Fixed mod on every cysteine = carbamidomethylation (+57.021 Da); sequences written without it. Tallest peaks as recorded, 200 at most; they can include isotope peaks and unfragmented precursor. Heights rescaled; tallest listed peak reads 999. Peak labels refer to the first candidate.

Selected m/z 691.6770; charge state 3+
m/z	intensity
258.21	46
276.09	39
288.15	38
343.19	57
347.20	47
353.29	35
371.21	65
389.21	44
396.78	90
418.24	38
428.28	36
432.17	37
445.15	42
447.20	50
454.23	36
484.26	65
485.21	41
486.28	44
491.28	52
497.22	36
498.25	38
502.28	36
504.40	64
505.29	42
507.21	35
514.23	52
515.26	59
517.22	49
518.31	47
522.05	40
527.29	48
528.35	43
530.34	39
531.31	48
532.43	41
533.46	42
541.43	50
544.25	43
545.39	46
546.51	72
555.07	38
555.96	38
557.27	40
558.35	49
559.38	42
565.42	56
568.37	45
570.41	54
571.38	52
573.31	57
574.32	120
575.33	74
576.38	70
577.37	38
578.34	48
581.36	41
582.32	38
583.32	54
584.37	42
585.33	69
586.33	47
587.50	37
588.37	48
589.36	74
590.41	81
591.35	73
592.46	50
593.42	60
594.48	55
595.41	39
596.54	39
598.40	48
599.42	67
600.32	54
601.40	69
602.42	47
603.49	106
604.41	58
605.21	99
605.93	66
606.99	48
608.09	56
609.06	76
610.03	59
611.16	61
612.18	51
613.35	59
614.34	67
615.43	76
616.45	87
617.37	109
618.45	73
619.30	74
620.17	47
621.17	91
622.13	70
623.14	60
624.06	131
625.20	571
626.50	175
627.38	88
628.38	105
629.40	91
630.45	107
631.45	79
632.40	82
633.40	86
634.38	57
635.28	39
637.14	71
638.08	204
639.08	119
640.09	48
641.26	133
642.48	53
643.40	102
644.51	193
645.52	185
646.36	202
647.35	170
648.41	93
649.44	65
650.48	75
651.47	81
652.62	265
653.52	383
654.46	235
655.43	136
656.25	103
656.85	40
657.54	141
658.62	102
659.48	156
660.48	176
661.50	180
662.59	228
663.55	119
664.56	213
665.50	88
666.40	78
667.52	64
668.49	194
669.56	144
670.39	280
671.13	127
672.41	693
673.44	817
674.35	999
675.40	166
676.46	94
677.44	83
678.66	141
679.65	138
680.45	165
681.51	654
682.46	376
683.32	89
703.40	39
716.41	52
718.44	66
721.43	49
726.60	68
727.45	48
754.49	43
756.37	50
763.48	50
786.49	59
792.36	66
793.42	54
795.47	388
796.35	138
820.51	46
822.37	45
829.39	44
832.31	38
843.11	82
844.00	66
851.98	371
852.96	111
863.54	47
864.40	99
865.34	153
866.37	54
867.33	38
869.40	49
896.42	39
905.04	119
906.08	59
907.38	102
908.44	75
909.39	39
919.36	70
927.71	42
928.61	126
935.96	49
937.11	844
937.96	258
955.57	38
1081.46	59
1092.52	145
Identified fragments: 574.32 [y5+], 907.38 [y8+ +DAM(+15.99)], 605.21 [y11++ +NST], 795.47 [y14++ +HQD], 851.98 [y15++ +I], 937.11 [y17++ +GL], 625.20 [y17+++], 484.26 [b5+], 864.40 [b8+ +HQD], 641.26 [b12++]
Plausible peptides:
  SIGLIHQDNSTDAM(+15.99)GEIKK 98%
PTMs: oxidation on M14; Chemical formula: C86H145N25O32S; Mass error: -5.6 ppm; Cleavages seen: 7 of 18; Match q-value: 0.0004; Order not fixed by the main ion series: S1-I2, G3-L4, H6-D8, N9-T11, A13-M14, G15-K19

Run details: The study profiles the proteome of Salmonella enterica serovar Typhimurium cells infected with the giant phage SPN3US. It compares them with an uninfected culture at 20 minutes post infection. Each sample's gel lane was cut into six slices that were analysed separately. Protein digestion was performed with trypsin. Run on LTQ Orbitrap Velos. The fragment scans are low resolution (about ±0.5 m/z).